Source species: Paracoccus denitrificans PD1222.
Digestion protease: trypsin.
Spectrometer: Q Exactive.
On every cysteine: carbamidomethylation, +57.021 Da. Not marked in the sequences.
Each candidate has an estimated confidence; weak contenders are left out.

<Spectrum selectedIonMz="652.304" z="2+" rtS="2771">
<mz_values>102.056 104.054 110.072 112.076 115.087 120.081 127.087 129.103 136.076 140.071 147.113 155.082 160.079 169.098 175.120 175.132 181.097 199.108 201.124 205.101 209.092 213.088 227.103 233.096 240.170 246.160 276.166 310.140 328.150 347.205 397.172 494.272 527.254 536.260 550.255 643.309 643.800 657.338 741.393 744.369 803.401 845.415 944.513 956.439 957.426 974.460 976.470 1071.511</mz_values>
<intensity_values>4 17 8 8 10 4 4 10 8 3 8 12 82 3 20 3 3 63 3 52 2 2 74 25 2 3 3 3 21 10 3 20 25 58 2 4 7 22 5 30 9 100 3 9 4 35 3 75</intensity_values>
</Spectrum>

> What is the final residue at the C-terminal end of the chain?
Arginine, R.

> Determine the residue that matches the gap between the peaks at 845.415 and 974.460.
Gap 129.045: glutamate (E), residue mass 129.043.

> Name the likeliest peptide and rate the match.
MTPETSYFATR
ID confidence: 0.99

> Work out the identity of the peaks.
175.120: y1+
276.166: y2+
347.205: y3+
494.272: y4+
657.338: y5+
744.369: y6+
845.415: y7+
974.460: y8+
1071.511: y9+
536.260: y9++
233.096: b2+
957.426: y8-NH3+
527.254: y9-H2O++
205.101: a2+
181.097: int. TP-H2O
199.108: int. TP
209.092: int. PE-H2O
227.103: int. PE
310.140: int. TPE-H2O
328.150: int. TPE
102.056: immonium E
104.054: immonium M
120.081: immonium F
136.076: immonium Y

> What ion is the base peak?
That peak, m/z 845.415, is y7+: the last 7 residues (TSYFATR), charge 1+.

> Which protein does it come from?
L-ornithine N(alpha)-acyltransferase (Pden_4506, A1BAM6), residues 1 to 11.

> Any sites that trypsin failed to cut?
No missed sites.

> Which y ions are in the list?
y1, y2, y3, y4, y5, y6, y7, y8 and y9.